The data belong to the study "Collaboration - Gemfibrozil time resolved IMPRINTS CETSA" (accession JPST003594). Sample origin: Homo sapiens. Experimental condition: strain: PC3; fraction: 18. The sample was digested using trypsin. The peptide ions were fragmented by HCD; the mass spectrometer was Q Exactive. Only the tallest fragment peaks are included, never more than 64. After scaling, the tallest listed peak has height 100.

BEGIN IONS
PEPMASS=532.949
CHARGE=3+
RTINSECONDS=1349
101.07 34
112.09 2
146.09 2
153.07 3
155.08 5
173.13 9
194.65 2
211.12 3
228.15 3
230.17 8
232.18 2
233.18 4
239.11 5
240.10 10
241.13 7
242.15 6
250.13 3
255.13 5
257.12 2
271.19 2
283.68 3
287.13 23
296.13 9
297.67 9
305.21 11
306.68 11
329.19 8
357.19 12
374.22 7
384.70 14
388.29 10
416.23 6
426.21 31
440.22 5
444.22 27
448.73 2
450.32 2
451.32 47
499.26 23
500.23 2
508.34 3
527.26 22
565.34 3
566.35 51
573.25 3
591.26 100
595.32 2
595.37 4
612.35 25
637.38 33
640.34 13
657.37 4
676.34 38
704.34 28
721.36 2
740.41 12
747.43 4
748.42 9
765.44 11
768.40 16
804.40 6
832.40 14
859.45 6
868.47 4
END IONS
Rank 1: RAESM(ox)LQQADK(tmtpro) - firm
Share of listed intensity explained: 72%
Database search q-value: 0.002
From protein: Plastin-3 (PLS3, P13797)
Organism: Homo sapiens
Observed mass: 1595.825 Da
Order not fixed by the main ion series: R1-A2
Annotation:
y1: 451.32
y2: 566.35
y2²⁺: 283.68
y3: 637.38
y4: 765.44
b2: 228.15
b3: 357.19
b4: 444.22
b5: 591.26
b5²⁺: 296.13
b6: 704.34
b7: 832.40
y4-H2O: 747.43
y4-NH3: 748.42
y4-H2O²⁺: 374.22
y9-H2O²⁺: 676.34
b2-NH3: 211.12
b4-H2O: 426.21
b5-CH4SO: 527.26
b5-H2O: 573.25
b5-H2O²⁺: 287.13
b6-CH4SO: 640.34
b7-CH4SO: 768.40
a4: 416.23
a7: 804.40
int. LQ: 242.15
int. QQ: 257.12
Imm-Q: 101.07
Imm-R-NH3: 112.09
tag ion: 305.21